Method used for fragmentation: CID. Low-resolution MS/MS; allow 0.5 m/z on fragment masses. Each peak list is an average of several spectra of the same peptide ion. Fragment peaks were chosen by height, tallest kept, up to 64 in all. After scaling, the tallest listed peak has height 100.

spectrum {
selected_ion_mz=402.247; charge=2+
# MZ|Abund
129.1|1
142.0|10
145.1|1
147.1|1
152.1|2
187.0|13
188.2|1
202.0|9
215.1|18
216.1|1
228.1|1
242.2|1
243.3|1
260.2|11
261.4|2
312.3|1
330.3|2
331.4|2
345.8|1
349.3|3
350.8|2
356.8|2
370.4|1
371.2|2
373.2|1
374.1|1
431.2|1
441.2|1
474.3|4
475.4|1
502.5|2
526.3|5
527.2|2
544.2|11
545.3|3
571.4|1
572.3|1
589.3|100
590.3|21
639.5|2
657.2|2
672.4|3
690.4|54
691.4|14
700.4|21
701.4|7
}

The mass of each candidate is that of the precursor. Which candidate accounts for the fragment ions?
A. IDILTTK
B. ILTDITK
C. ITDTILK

Answer: C
Matching the b and y ions to the spectrum gives 5 for A, 4 for B and 12 for C.

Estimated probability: 99%
Annotated peaks:
mz,ion
187.0,a_2+
215.1,b_2+
260.2,y_2+
330.3,b_3+
474.3,y_4+
475.4,y_4+ isotope
526.3,b_5-H2O+
527.2,b_5-H2O+ isotope
544.2,b_5+
545.3,b_5+ isotope
589.3,y_5+
590.3,y_5+ isotope
672.4,y_6-H2O+
690.4,y_6+
691.4,y_6+ isotope